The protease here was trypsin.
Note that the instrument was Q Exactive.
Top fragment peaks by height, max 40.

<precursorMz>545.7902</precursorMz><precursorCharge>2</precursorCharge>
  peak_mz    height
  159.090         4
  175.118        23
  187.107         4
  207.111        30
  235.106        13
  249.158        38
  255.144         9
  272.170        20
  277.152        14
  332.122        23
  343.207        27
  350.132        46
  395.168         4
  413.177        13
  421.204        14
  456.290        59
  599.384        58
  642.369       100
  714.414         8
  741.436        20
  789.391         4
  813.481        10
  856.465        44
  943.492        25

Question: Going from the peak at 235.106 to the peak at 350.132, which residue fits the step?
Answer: Difference 115.026, in line with aspartate (D) (residue mass 115.027).

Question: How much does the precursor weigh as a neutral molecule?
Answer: Neutral mass: 1089.566 Da; formula: (m/z − 1.00728) × 2.

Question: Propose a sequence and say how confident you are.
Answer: FSDVWLAPR
Estimated confidence: almost certain
Competing matches: nothing close

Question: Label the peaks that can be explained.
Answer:
642.369  y5
456.290  y4
350.132  b3
856.465  y7
207.111  a2
343.207  y3
943.492  y8
175.118  y1
332.122  b3-H2O
741.436  y6
272.170  y2
235.106  b2
255.144  y2-NH3
159.090  immonium W

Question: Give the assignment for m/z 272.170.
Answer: Ion: y2. m/z: 272.170. Corresponds to the last 2 residues (PR), charge 1+.

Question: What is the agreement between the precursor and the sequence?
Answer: Against the calculated m/z of 545.7876, the error is +4.7 ppm.